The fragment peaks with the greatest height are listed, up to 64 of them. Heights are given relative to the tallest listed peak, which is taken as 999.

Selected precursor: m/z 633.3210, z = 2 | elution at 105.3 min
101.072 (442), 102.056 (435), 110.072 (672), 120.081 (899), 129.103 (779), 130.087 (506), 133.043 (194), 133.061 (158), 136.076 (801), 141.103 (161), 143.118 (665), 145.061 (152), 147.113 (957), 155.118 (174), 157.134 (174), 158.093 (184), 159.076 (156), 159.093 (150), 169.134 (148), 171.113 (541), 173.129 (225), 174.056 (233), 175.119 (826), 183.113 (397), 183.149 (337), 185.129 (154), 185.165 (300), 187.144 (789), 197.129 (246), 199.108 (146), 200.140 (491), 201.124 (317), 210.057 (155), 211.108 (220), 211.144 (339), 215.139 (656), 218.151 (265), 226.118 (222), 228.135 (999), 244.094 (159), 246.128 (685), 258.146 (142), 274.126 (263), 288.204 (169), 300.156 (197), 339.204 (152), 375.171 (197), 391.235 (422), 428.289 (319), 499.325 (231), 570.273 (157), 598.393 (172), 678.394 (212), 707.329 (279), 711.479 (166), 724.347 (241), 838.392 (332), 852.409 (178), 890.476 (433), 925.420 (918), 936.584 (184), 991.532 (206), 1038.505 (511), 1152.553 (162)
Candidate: INLSNC[Carbamidomethyl]EFLR
Posterior probability: 99%
Modifications: carbamidomethylation on C6
Formula: C54H88N16O17S
Backbone bonds with an ion: 7 of 9
From protein: Nucleoporin_N domain-containing protein (npp-8, Q95Y15)
Position in protein: 1237-1246
Protein's organism: Caenorhabditis elegans
Neutral mass: 1264.627 Da
Peak annotations: {"102.056": "imm E", "120.081": "imm F", "133.043": "imm C(cam)", "158.093": "y1-NH3", "175.119": "y1", "200.140": "a2", "211.108": "b2-NH3", "228.135": "b2", "288.204": "y2", "724.347": "y5", "838.392": "y6", "925.420": "y7", "1038.505": "y8", "1152.553": "y9"}

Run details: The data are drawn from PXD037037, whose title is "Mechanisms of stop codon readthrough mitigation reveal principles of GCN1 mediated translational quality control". Species listed for the study: Caenorhabditis elegans and Homo sapiens. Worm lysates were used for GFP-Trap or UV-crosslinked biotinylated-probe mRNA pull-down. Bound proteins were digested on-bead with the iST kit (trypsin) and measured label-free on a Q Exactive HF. The proteins were cleaved with trypsin. MS2 spectra: HCD, acquired on Q Exactive HF.